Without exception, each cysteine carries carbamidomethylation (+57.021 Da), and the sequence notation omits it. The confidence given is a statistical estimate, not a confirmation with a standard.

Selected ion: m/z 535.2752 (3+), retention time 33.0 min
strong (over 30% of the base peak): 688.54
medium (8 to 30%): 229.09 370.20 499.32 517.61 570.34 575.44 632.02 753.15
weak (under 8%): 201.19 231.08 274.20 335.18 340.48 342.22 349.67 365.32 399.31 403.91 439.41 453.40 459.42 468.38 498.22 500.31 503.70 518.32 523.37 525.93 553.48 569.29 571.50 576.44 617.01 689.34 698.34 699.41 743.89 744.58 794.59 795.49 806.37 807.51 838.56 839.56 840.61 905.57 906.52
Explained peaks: 688.54 [y12++], 632.02 [y11++], 575.44 [y10++], 517.61 [y9++], 753.15 [y13++], 570.34 [b5+], 229.09 [b2+], 342.22 [b3+], 201.19 [a2+], 571.50 [b5+ isotope], 468.38 [y8++]
Match: VELLDVTEEKGTDR (prob. 0.98)
Modifications: none
Chemical formula: C67H114N18O27
Error: -3.9 ppm
Matched intensity: 62%
Protein match: Flagellar motor switch phosphatase FliY (fliY, P24073)

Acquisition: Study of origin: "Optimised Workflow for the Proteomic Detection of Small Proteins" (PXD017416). Sample source (organism): Bacillus subtilis subsp. subtilis str. 168. Sample details: strain: 168 trp+; material: cells (intracellular proteins); extract: Arg-C digest; method: LTQ Orbitrap Elite, CID. Note that fragmentation was by CID. Fragment m/z values are accurate only to about 0.5.